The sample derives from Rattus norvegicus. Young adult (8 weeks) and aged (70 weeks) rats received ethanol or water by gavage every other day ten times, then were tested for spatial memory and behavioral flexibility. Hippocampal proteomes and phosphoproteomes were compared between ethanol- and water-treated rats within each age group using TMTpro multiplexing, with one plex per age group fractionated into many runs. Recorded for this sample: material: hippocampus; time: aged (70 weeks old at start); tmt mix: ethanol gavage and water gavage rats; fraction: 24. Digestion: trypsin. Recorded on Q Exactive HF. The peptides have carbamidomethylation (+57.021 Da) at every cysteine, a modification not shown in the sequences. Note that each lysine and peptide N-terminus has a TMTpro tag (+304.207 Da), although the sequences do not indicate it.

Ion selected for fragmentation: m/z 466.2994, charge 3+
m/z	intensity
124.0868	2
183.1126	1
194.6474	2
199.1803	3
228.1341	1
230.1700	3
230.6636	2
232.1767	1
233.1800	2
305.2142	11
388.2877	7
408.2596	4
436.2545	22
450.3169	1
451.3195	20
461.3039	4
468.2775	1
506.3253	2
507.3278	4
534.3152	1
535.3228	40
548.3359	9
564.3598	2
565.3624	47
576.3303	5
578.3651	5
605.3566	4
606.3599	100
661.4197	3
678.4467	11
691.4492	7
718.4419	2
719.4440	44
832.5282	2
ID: MVALLNK (confidence 99%)
Modified residues: only the fixed ones | Chemical formula: C51[13C]14H115N11[15N]4O15S | Calculated monoisotopic mass: 1395.8769 Da | Mass error: -0.4 ppm | Matched intensity: 88% | Backbone bonds with an ion: 6 of 6 | Taxon: Rattus norvegicus | Neutral mass: 1395.876 Da | Order not shown by the fragments: none
Peak identities:
228.1341 → int. LN
305.2142 → tag ion
408.2596 → a1
436.2545 → b1
451.3195 → y1
507.3278 → a2
535.3228 → b2
548.3359 → y2-NH3
565.3624 → y2
578.3651 → a3
606.3599 → b3
661.4197 → y3-NH3
678.4467 → y3
691.4492 → a4
719.4440 → b4
832.5282 → b5